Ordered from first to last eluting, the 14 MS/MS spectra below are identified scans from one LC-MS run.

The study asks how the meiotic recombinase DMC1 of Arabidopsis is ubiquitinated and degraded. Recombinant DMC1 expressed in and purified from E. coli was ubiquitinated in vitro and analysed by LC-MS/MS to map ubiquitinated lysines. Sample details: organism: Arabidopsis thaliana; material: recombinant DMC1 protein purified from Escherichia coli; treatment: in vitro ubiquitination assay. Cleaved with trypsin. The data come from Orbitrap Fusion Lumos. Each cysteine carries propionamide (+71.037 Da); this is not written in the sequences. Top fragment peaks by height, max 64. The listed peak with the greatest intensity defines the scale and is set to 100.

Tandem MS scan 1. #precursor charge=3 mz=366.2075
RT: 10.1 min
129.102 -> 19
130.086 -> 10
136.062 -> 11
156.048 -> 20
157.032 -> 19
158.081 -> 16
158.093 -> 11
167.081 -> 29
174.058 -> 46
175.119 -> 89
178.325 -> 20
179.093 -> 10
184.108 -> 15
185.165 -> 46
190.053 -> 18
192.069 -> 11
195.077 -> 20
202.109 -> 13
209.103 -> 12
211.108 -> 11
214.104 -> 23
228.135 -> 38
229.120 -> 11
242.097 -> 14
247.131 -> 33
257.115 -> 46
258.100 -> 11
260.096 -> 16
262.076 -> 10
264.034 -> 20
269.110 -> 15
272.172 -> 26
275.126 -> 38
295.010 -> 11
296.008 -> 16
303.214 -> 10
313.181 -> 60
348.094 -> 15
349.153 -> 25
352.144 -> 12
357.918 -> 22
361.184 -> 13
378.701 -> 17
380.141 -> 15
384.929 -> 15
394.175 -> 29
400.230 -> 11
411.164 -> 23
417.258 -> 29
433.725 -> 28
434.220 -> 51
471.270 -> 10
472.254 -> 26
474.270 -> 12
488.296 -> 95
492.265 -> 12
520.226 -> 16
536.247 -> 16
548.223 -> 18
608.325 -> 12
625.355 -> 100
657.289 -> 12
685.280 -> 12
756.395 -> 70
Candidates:
  IVQMHANKR, probability 99%
Annotated peaks:
m/z 158.093: y1-NH3
m/z 175.119: y1
m/z 185.165: a2
m/z 209.103: int(HA)
m/z 228.135: int(VQ)
m/z 303.214: y2
m/z 313.181: y5++
m/z 378.701: y6++
m/z 400.230: y3-NH3
m/z 417.258: y3
m/z 434.220: y7-NH3++
m/z 471.270: y4-NH3
m/z 488.296: y4
m/z 492.265: y8++
m/z 608.325: y5-NH3
m/z 625.355: y5
m/z 756.395: y6

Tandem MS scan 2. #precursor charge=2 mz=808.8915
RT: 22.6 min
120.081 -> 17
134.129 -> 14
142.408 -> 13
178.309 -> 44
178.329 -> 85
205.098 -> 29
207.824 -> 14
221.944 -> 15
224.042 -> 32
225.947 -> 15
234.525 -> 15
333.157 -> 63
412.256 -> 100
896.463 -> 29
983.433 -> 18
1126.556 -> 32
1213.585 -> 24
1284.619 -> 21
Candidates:
  GFQASTEQQNNPPAK, probability 90%
Annotated peaks:
m/z 120.081: Imm-F
m/z 205.098: b2
m/z 333.157: b3
m/z 412.256: y4
m/z 896.463: y8
m/z 1126.556: y10
m/z 1213.585: y11
m/z 1284.619: y12

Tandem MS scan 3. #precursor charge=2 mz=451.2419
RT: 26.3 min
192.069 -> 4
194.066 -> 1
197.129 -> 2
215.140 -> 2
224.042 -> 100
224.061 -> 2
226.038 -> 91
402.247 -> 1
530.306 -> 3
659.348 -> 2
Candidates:
  ELEGALNR, probability 90%
Annotated peaks:
m/z 215.140: a2
m/z 402.247: y3
m/z 530.306: y5
m/z 659.348: y6

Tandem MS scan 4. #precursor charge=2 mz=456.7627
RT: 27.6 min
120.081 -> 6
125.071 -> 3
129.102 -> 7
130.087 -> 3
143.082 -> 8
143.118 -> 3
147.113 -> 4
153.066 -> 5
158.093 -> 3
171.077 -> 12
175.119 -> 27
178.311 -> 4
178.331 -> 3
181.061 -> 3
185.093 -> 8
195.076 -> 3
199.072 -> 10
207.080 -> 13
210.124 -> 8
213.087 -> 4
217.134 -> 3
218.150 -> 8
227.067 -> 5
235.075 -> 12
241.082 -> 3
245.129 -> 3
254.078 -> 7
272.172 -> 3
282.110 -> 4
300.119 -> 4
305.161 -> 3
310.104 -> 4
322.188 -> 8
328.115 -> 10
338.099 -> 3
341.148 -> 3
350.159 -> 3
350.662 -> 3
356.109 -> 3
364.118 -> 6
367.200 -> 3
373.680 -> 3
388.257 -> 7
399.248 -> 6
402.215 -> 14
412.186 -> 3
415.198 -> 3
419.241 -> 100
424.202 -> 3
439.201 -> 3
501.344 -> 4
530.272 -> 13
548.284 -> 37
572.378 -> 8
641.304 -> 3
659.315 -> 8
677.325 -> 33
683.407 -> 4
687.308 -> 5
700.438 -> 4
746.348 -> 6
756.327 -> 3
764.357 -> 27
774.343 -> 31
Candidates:
  DPQAIAVAK, probability 90%
Annotated peaks:
m/z 129.102: y1-H2O
m/z 130.087: y1-NH3
m/z 147.113: y1
m/z 185.093: a2
m/z 195.076: b2-H2O
m/z 213.087: b2
m/z 218.150: y2
m/z 341.148: b3
m/z 388.257: y4
m/z 399.248: y8++
m/z 412.186: b4
m/z 501.344: y5
m/z 572.378: y6
m/z 683.407: y7-NH3
m/z 700.438: y7
Looks chimeric with: M[Oxidation]SEEPFR, charge 2, m/z 456.20; its peaks: y1 175.119, b2 235.075, y2 322.188, b3 364.118, y3 419.241, y4 548.284, y5 677.325, y6 764.357

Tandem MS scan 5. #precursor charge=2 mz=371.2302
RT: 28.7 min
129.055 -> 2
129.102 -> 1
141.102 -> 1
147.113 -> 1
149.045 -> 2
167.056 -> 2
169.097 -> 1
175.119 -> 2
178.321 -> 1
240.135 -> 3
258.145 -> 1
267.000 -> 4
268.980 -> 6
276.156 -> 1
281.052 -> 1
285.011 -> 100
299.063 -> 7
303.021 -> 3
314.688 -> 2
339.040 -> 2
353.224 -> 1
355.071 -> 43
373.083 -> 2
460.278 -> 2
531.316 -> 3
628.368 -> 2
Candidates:
  LPAALEK, probability 90%
Annotated peaks:
m/z 129.102: y1-H2O
m/z 147.113: y1
m/z 258.145: y2-H2O
m/z 276.156: y2
m/z 314.688: y6++
m/z 353.224: b4
m/z 460.278: y4
m/z 531.316: y5
m/z 628.368: y6

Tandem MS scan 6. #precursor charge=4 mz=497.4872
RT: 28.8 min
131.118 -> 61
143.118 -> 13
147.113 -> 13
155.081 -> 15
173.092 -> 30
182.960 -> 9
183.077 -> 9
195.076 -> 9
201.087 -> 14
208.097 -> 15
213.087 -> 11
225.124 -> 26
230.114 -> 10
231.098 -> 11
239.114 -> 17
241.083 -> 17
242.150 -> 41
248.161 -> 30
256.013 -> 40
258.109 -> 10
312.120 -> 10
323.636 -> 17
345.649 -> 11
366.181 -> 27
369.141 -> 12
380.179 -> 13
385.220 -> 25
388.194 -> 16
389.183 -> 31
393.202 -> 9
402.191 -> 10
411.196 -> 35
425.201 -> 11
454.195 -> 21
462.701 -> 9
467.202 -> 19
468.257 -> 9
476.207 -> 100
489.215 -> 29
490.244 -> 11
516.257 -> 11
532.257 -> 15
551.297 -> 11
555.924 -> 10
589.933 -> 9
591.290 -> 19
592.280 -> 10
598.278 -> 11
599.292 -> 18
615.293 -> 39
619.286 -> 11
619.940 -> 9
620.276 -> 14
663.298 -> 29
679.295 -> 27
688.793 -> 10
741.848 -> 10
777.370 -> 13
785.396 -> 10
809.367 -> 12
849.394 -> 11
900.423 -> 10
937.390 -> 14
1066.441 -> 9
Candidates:
  LQEAGIHTCNGLM[Oxidation]M[Oxidation]HTK, probability 99%
Annotated peaks:
m/z 147.113: y1
m/z 225.124: b2-NH3
m/z 242.150: b2
m/z 248.161: y2
m/z 385.220: y3
m/z 393.202: y7-CH4SO++
m/z 425.201: y7++
m/z 468.257: y4-CH4SO
m/z 532.257: y4
m/z 598.278: b11++
m/z 615.293: y5-CH4SO
m/z 679.295: y5
m/z 785.396: y7-CH4SO
m/z 849.394: y7

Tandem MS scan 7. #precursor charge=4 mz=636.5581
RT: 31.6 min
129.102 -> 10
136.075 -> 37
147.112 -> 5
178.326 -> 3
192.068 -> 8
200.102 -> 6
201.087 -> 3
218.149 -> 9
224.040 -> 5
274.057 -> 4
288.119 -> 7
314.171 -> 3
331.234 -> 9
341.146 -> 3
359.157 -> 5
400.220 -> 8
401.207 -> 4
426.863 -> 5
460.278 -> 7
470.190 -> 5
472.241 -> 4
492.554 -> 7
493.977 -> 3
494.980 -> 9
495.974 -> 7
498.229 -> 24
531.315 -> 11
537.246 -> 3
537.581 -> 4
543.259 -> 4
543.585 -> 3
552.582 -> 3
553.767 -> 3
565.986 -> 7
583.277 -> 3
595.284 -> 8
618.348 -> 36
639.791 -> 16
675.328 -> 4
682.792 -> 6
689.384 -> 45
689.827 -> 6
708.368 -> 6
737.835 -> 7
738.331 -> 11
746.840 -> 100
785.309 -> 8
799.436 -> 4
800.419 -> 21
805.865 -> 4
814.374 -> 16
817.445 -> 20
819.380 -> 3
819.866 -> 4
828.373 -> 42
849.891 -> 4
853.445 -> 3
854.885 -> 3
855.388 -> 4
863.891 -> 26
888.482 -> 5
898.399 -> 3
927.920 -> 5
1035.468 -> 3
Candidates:
  KAEEHISSSHGDVDYAQASAELAK, probability 99%
Annotated peaks:
m/z 129.102: y1-H2O
m/z 136.075: Imm-Y
m/z 147.112: y1
m/z 200.102: int(AQ)
m/z 201.087: int(AE)
m/z 218.149: y2
m/z 288.119: int(SAE)
m/z 314.171: int(AEL)
m/z 331.234: y3
m/z 359.157: int(ASAE)
m/z 400.220: y8-H2O++
m/z 401.207: int(SAEL)
m/z 426.863: b12+++
m/z 460.278: y4
m/z 498.229: b14+++
m/z 531.315: y5
m/z 552.582: b15+++
m/z 553.767: b10++
m/z 595.284: b5
m/z 618.348: y6
m/z 639.791: b12++
m/z 689.384: y7
m/z 708.368: b6
m/z 737.835: b14-H2O++
m/z 738.331: b21+++
m/z 746.840: b14++
m/z 799.436: y8-H2O
m/z 800.419: y8-NH3
m/z 817.445: y8
m/z 828.373: b15++
m/z 854.885: b16-H2O++
m/z 855.388: b16-H2O++ 13C
m/z 863.891: b16++
m/z 888.482: y9
m/z 927.920: b17++

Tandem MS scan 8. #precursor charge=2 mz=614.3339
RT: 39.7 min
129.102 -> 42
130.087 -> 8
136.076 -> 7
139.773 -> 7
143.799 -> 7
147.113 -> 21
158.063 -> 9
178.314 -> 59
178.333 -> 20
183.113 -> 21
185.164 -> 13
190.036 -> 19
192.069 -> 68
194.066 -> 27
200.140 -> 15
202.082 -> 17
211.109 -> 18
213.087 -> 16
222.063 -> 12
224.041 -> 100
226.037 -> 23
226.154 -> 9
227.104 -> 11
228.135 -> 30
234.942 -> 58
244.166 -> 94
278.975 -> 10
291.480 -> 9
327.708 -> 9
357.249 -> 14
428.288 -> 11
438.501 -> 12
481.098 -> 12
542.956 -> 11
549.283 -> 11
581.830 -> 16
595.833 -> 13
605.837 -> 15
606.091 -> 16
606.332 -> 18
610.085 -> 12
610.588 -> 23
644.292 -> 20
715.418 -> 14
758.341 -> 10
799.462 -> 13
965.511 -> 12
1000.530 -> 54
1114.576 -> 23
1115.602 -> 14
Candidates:
  INSNEELALPK, probability 99%
Annotated peaks:
m/z 129.102: y1-H2O
m/z 130.087: y1-NH3
m/z 147.113: y1
m/z 200.140: a2
m/z 211.109: b2-NH3
m/z 226.154: y2-H2O
m/z 228.135: b2
m/z 244.166: y2
m/z 357.249: y3
m/z 428.288: y4
m/z 549.283: y10-NH3++
m/z 799.462: y7
m/z 1000.530: y9
m/z 1114.576: y10

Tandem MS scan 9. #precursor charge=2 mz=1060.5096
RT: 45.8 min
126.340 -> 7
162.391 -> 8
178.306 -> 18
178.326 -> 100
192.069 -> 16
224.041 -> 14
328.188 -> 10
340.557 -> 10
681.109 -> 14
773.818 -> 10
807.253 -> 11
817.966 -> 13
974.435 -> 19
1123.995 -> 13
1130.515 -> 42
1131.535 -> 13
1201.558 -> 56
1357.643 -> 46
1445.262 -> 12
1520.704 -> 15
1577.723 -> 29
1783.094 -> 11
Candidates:
  LVDSQGYGVAGVNYYTNSGR, probability 90%
Annotated peaks:
m/z 328.188: b3
m/z 974.435: y8
m/z 1130.515: y10
m/z 1201.558: y11
m/z 1357.643: y13
m/z 1520.704: y14
m/z 1577.723: y15

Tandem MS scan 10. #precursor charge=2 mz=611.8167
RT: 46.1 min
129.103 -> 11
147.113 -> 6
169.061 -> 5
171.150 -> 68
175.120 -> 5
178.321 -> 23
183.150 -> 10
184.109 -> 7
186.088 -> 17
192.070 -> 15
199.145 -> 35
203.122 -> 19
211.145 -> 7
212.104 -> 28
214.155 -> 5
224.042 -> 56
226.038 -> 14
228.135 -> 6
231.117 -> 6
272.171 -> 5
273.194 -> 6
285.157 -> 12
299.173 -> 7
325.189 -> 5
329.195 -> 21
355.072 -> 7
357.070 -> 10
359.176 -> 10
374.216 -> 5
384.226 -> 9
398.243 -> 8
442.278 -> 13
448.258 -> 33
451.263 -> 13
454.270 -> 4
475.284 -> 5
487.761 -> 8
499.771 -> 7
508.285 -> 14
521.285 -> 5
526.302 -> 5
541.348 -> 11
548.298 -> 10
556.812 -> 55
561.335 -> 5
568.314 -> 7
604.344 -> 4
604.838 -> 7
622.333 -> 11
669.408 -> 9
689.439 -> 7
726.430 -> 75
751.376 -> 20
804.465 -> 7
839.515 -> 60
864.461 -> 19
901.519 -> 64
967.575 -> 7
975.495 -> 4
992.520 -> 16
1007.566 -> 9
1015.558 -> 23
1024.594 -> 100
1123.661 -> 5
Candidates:
  MVQLETFAQR, probability 90%
Annotated peaks:
m/z 175.120: y1
m/z 203.122: a2
m/z 231.117: b2
m/z 359.176: b3
m/z 374.216: y3
m/z 487.761: y8-H2O++
m/z 521.285: y4
m/z 622.333: y5
m/z 751.376: y6
m/z 864.461: y7
m/z 975.495: y8-NH3
m/z 992.520: y8
Looks chimeric with: VVGQLGQVLGPR, charge 2, m/z 611.87; its peaks: b2 199.145, y2 272.171, y3 329.195, b4 384.226, y4 442.278, y5 541.348, y6 669.408, y7 726.430, y8 839.515, y9 967.575, y10 1024.594, y11 1123.661

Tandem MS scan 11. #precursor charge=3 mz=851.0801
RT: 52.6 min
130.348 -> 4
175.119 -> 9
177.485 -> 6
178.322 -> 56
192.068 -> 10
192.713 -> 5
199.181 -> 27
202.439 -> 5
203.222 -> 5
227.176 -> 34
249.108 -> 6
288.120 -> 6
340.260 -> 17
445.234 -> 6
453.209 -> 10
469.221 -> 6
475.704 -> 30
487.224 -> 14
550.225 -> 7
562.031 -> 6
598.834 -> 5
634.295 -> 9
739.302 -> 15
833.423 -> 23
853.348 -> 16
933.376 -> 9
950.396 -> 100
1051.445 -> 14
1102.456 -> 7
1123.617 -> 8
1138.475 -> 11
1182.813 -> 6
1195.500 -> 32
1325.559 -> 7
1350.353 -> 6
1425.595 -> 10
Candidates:
  IILMQAANTGLTEGSTPNGNDYDR, probability 90%
Annotated peaks:
m/z 175.119: y1
m/z 199.181: a2
m/z 227.176: b2
m/z 288.120: int(TEG)
m/z 340.260: b3
m/z 453.209: y3
m/z 475.704: y8++
m/z 550.225: y4-H2O
m/z 739.302: y6
m/z 853.348: y7
m/z 933.376: y8-NH3
m/z 950.396: y8
m/z 1051.445: y9
m/z 1138.475: y10
m/z 1195.500: y11
m/z 1425.595: y13

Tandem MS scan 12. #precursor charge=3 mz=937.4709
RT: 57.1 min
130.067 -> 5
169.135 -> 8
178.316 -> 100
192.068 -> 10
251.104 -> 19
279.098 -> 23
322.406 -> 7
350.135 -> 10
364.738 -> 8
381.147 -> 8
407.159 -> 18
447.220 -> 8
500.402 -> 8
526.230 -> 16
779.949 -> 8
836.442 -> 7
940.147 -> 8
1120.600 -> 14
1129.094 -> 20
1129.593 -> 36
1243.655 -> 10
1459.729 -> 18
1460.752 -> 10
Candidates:
  DYAGFPVGGQFLVSENPDVVNHHLAK, probability 90%
Annotated peaks:
m/z 251.104: a2
m/z 279.098: b2
m/z 350.135: b3
m/z 407.159: b4
m/z 836.442: y15++
m/z 1129.094: y21++
m/z 1129.593: y21++ 13C
m/z 1243.655: y11
m/z 1459.729: y13

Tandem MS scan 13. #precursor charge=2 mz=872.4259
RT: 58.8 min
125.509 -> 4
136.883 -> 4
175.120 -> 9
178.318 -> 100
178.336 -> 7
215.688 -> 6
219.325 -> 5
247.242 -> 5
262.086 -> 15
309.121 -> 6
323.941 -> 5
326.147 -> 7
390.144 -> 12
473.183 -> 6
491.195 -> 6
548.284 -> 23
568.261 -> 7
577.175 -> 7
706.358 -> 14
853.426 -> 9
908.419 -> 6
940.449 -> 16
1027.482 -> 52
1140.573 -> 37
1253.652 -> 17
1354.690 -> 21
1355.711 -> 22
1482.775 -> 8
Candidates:
  M[Oxidation]NQTLLSSFGTPFER, probability 99%
Annotated peaks:
m/z 175.120: y1
m/z 262.086: b2
m/z 326.147: b3-CH4SO
m/z 390.144: b3
m/z 473.183: b4-H2O
m/z 491.195: b4
m/z 548.284: y4
m/z 706.358: y6
m/z 853.426: y7
m/z 940.449: y8
m/z 1027.482: y9
m/z 1140.573: y10
m/z 1253.652: y11
m/z 1354.690: y12
m/z 1482.775: y13

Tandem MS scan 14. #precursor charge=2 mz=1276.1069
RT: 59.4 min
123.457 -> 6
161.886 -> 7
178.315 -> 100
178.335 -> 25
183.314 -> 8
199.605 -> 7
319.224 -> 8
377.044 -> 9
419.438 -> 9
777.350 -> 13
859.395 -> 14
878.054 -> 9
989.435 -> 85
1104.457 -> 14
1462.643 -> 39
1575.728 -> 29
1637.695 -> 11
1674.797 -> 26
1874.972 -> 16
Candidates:
  AFASDNATVVIGTSLDPDMNDELR, probability 90%
Annotated peaks:
m/z 777.350: y6
m/z 859.395: b9-H2O
m/z 989.435: y8
m/z 1104.457: y9
m/z 1462.643: y13
m/z 1575.728: y14
m/z 1674.797: y15